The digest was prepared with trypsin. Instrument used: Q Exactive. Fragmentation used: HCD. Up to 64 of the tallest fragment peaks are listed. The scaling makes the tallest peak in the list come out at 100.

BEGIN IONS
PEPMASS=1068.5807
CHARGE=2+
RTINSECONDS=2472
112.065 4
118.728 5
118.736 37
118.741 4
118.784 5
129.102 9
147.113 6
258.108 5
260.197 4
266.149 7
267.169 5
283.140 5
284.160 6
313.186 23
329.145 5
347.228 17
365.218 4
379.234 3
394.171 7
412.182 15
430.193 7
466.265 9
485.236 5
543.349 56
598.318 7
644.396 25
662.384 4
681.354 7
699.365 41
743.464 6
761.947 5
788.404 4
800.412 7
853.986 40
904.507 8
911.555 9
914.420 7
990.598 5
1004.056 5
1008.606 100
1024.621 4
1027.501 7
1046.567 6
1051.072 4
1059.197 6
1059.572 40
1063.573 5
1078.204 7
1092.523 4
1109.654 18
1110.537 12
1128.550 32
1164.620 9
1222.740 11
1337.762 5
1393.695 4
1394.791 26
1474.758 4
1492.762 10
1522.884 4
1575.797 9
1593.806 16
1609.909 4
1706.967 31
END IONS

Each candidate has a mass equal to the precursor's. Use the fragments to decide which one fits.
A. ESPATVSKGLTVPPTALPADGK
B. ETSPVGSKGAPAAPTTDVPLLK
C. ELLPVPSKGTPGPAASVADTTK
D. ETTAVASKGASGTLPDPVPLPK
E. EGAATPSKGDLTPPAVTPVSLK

Candidate E. Matches among the b and y ions: 3 for A, 3 for B, 2 for C, 3 for D and 28 for E.

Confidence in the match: near certain
Ions assigned: 147.113 y1; 260.197 y2; 347.228 y3; 543.349 y5; 644.396 y6; 743.464 y7; 911.555 y9; 1008.606 y10; 1109.654 y11; 1222.740 y12; 1337.762 y13; 1394.791 y14; 1522.884 y15; 761.947 y15 2+; 1609.909 y16; 1706.967 y17; 853.986 y17 2+; 904.507 y18 2+; 1004.056 y21 2+; 258.108 b3; 329.145 b4; 430.193 b5; 914.420 b10; 1027.501 b11; 1128.550 b12; 1393.695 b15; 1492.762 b16; 1593.806 b17; 129.102 y1-H2O; 990.598 y10-H2O; 412.182 b5-H2O; 1110.537 b12-H2O; 1474.758 b16-H2O; 1575.797 b17-H2O; 788.404 b17-H2O 2+; 1059.572 precursor-H2O 2+; 266.149 internal-PPA; 284.160 internal-PVS; 313.186 internal-PSK; 365.218 internal-PPAV; 466.265 internal-PPAVT; 485.236 internal-PSKGD; 598.318 internal-PSKGDL